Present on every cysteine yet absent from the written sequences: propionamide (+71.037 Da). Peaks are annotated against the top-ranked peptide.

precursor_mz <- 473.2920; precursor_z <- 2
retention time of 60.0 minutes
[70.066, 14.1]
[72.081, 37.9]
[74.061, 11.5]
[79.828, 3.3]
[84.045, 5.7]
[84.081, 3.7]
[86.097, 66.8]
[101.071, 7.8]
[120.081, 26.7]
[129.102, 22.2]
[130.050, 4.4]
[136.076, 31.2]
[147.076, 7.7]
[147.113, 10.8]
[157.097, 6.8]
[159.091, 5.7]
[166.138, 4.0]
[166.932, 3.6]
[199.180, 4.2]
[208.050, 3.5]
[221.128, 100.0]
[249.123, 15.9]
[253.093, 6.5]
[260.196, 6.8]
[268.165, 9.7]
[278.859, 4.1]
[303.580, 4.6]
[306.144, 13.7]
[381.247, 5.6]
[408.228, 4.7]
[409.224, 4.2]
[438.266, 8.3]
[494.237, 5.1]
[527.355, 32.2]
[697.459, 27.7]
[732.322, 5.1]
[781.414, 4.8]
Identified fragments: 70.066 [immonium P], 74.061 [a1+], 84.081 [immonium K-NH3], 86.097 [immonium L/I], 120.081 [immonium F], 129.102 [y1-H2O+], 147.113 [y1+], 221.128 [a2+], 249.123 [b2+], 260.196 [y2+], 268.165 [int(GLP)], 306.144 [b3+], 381.247 [int(LPGI)], 527.355 [y5+], 697.459 [y7+]
Potential peptides:
* TFGLPGIIK, 0.99
Modified residues: none
Monoisotopic mass: 944.5695 Da
Error: -0.1 ppm
Explained intensity: 68%
Bonds covered: 5 of 8
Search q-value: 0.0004
Protein: F-BAR domain only protein 2 (FCHO2, A0A3Q1NNG9)
Residues: 289-297
Order not fixed by the main ion series: T1-F2, P5-I7

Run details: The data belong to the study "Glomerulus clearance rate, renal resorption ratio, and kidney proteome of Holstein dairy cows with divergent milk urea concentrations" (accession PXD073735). The sample was sourced from Bos taurus. The sample: strain: German Holstein; material: kidney cortex and medulla; medium: total mixed ration, 15% crude protein. Proteins were digested with trypsin. The instrument was Q Exactive HF.